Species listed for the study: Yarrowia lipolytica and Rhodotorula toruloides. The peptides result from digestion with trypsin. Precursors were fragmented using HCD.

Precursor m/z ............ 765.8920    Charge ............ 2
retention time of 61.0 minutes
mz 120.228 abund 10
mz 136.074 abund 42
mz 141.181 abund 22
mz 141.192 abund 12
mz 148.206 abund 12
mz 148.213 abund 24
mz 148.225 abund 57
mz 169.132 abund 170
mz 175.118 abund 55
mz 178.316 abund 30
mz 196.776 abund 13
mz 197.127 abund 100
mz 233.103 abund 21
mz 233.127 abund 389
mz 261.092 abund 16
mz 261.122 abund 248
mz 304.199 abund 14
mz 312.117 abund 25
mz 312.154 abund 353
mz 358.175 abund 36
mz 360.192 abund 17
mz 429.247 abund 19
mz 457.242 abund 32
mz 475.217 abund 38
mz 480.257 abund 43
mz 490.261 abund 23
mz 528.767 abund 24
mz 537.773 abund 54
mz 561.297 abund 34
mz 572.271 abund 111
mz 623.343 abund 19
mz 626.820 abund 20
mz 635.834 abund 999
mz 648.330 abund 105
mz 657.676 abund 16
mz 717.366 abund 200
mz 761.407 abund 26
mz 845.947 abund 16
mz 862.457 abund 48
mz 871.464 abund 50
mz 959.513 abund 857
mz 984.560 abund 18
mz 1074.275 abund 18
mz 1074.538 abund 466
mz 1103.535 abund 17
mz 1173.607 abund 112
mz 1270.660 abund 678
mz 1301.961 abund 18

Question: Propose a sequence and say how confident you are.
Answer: {"PYPVDPTLSASLDR": "99%"}

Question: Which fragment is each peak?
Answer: Imm-Y = 136.074, int(PV-CO) = 169.132, y1 = 175.118, int(PV) = 197.127, a2 = 233.127, b2 = 261.122, int(PVD) = 312.154, b3 = 358.175, int(YPV) = 360.192, a4 = 429.247, b4 = 457.242, int(YPVD) = 475.217, y9²⁺ = 480.257, y4 = 490.261, y10-H2O²⁺ = 528.767, y10²⁺ = 537.773, y5 = 561.297, b5 = 572.271, y12-H2O²⁺ = 626.820, y12²⁺ = 635.834, y6 = 648.330, y13²⁺ = 717.366, y7 = 761.407, y8 = 862.457, y9 = 959.513, y10 = 1074.538, y11 = 1173.607, y12 = 1270.660